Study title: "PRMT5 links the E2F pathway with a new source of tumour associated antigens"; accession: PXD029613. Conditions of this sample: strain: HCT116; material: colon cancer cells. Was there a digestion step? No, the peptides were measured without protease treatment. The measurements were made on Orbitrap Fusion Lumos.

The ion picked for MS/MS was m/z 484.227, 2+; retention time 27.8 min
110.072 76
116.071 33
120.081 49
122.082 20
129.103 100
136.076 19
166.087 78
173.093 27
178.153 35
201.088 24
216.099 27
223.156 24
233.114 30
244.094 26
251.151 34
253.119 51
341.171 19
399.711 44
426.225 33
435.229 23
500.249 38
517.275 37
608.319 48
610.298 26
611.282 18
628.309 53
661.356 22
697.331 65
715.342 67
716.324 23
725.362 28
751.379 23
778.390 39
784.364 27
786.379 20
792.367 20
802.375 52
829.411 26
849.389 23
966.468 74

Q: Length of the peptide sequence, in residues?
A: Number of residues: 9.

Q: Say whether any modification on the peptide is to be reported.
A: No, nothing to report.

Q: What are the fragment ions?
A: 166.09 y1, 253.12 y2, 500.25 b5, 628.31 b6, 715.34 b7, 802.38 b8, 610.30 b6-18, 611.28 b6-17, 697.33 b7-18, 784.36 b8-18, 244.09 int(ADG), 120.08 F immonium

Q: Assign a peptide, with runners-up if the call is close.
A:
1) KADGQQSSF - very strong
Probable second peptide in the scan: HLTDTSHGV, 2+, precursor 483.74. Ions: 251.15 b2, 716.32 y7, 792.37 b7, 829.41 y8, 849.39 b8